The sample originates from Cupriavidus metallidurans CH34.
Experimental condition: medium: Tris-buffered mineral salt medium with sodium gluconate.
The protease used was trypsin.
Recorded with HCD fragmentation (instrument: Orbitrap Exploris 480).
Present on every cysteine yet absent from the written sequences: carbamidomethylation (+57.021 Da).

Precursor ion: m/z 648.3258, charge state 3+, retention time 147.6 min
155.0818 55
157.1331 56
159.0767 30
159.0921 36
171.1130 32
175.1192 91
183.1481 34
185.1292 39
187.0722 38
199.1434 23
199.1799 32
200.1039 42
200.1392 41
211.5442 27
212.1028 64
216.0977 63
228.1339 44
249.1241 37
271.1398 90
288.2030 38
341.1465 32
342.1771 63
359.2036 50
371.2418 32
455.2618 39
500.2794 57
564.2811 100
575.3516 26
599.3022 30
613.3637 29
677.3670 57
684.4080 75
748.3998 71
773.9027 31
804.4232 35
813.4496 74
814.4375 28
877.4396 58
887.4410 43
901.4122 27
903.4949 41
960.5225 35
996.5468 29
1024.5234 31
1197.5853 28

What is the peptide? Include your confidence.
AAQALVDSYFEALEM[Oxidation]IR
Estimated confidence: 0.99
Runners-up: nothing close

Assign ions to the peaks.
  175.1192 y1
  271.1398 b3
  288.2030 y2
  342.1771 b4
  371.2418 y3-CH4SO
  455.2618 b5
  500.2794 y4-CH4SO
  564.2811 y4
  613.3637 y5-CH4SO
  677.3670 y5
  684.4080 y6-CH4SO
  748.3998 y6
  813.4496 y7-CH4SO
  877.4396 y7

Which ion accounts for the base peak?
mz=564.2811; ion=y4; description=the last 4 residues (EMIR), charge 1+

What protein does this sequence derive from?
Taurine ABC-type transporter, periplasmic component (tauA, Q1LJE4), residues 224 to 240.

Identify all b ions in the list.
b3, b4 and b5.

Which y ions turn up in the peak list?
y1, y2, y4, y5, y6 and y7.